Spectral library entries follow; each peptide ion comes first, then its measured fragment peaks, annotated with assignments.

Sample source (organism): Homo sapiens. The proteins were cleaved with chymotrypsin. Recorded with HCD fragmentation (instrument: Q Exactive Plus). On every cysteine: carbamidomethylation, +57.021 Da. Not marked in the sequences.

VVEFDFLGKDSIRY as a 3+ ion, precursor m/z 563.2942
120.081[44] = F immonium
129.102[10]
133.086[7]
166.086[6]
171.149[100] = a(2)
199.144[29] = b(2)
201.123[8] = internal SI
229.118[10] = internal VE
231.112[8]
233.165[4]
235.107[6] = internal FD-CO
249.123[14] = internal EF-CO
259.107[8] = internal EF-H2O
263.102[10] = internal FD
277.117[4] = internal EF
374.134[19] = internal EFD-H2O
392.144[15] = internal EFD
410.170[7] = internal FDF
419.724[6] = y(7)++
476.266[9] = y(8)++
493.208[5]
511.219[4]
521.202[5]
538.298[16] = y(4)
539.211[5] = internal EFDF
549.799[18] = y(9)++
607.315[14] = y(10)++
653.324[18] = y(5)
654.832[6]
663.835[6]
675.379[5]
680.847[22] = y(11)++
736.361[21] = y(12)-H2O++
745.367[36] = y(12)++
781.417[10] = y(6)
794.903[14] = y(13)++
838.439[67] = y(7)
951.524[24] = y(8)
1098.590[10] = y(9)
1213.622[10] = y(10)
Confidence: very high

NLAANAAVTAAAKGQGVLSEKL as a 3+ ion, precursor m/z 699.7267
129.102[24]
141.102[4]
155.118[11]
183.113[17]
186.087[7] = internal AN
200.139[100] = a(2)
211.108[6] = b(2)-NH3
228.134[48] = b(2)
240.134[9]
257.124[16] = internal AAN
260.197[12] = y(2)
279.134[4]
282.144[6] = b(3)-NH3
299.171[23] = b(3)
311.135[4]
328.161[13] = internal AANA
370.210[4] = b(4)
382.169[4]
389.239[3] = y(3)
399.197[7]
476.272[9] = y(4)
481.240[3]
589.356[6] = y(5)
686.894[8] = y(14)++
736.430[8] = y(15)++
745.444[4] = y(7)
771.946[10] = y(16)++
807.466[6] = y(17)++
864.486[10] = y(18)++
900.004[17] = y(19)++
930.525[12] = y(9)
935.523[29] = y(20)++
997.057[5]
997.556[8]
1058.621[7] = y(10)
1129.657[8] = y(11)
1200.694[9] = y(12)
1271.737[7] = y(13)
1372.782[16] = y(14)
1471.845[6] = y(15)
Confidence: very high

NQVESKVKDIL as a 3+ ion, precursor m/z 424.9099
102.055[18] = E immonium
110.072[16]
120.081[51]
129.102[100]
132.077[30]
132.102[84] = y(1)
136.075[16]
154.050[21]
166.086[24]
171.076[23]
188.070[26]
189.087[80]
201.123[36]
205.097[17]
216.134[29]
217.081[71]
226.082[16] = b(2)-NH3
229.118[18]
243.109[20] = b(2)
263.102[40]
266.112[15]
329.217[18]
350.874[18]
372.206[36]
377.727[12]
393.881[24]
401.755[27] = y(7)++
410.277[14]
428.286[53]
457.270[50] = y(8)-H2O++
466.277[27] = y(8)++
488.307[15] = y(4)
515.814[28] = y(9)++
519.292[28]
571.329[16] = y(10)-NH3++
587.377[17] = y(5)
632.375[32]
671.409[18]
782.437[12]
800.449[16]
Confidence: very high

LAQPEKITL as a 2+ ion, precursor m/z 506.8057
101.071[100] = Q immonium
110.072[8]
120.081[23]
129.102[54]
132.102[23] = y(1)
136.076[8]
157.133[42] = a(2)
166.086[11]
178.053[15]
185.128[42] = b(2)
185.164[8]
187.144[7]
200.103[14]
202.155[9]
210.025[73]
213.160[9]
215.138[8] = y(2)-H2O
227.102[15]
233.149[23] = y(2)
240.134[8]
242.150[7]
276.134[15]
277.117[8]
313.186[17] = b(3)
350.716[7] = y(6)++
355.197[40] = internal PEK
399.222[8]
405.740[48] = y(7)-H2O++
450.272[13]
468.282[55] = internal PEKI
474.329[14] = y(4)
551.316[10]
569.330[20] = internal PEKIT
579.314[15]
680.359[9]
682.409[9] = y(6)-H2O
700.424[72] = y(6)
780.454[7] = b(7)
781.469[8]
811.461[15] = y(7)-NH3
Confidence: very high

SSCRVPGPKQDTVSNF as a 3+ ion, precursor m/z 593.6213
120.081[100] = F immonium
129.102[26]
166.086[43] = y(1)
173.129[18] = internal TV-CO
175.071[6] = b(2)
201.123[6] = internal TV
202.082[17] = internal SN
246.076[10]
263.103[13] = y(2)-NH3
280.129[14] = y(2)
281.642[6]
304.129[25]
350.135[11] = y(3)-NH3
355.070[8]
367.162[7] = y(3)
438.548[6]
491.201[24] = b(4)
549.276[7] = b(10)++
562.276[22] = a(5)
590.272[88] = b(5)
606.793[25] = b(11)++
643.318[6]
648.311[19] = b(12)-H2O++
657.315[26] = b(12)++
687.324[5] = b(6)
692.855[9]
697.839[6] = b(13)-H2O++
706.845[11] = b(13)++
724.361[14]
741.363[11] = b(14)-H2O++
744.346[19] = b(7)
750.364[6] = b(14)++
798.874[11] = b(15)-NH3++
805.420[8]
807.387[14] = b(15)++
807.884[37]
823.431[23]
858.417[6]
910.450[7]
1024.488[5]
Confidence: very high